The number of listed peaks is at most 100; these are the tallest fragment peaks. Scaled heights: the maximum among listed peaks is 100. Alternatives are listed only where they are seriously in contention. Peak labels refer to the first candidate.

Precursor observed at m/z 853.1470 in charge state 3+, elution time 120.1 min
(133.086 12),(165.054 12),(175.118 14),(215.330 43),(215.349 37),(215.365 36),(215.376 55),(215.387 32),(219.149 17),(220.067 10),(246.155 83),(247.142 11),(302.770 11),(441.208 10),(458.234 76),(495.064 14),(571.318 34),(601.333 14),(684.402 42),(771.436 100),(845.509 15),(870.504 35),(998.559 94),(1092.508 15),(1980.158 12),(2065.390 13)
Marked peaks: 175.118 is y1; 246.155 is y2; 458.234 is y4; 571.318 is y5; 684.402 is y6; 771.436 is y7; 870.504 is y8; 998.559 is y10; 247.142 is b2; 845.509 is b8; 441.208 is y4-NH3; 601.333 is b6-H2O; 219.149 is a2
Assignment: VFTGLTLLDTIQGTVGAVSLIPDAR
Conf.: probable, 90%
Also possible: none
Elemental formula: C115H193N29O36
Explained intensity: 64%
Bond coverage: 10 of 24

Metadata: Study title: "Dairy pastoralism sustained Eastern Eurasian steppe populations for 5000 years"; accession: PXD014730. Conditions of this sample: organism: Homo sapiens (ancient); material: dental calculus; extract: demineralized, SP3 protein extraction. Digestion of the proteins employed trypsin. Run on Q Exactive.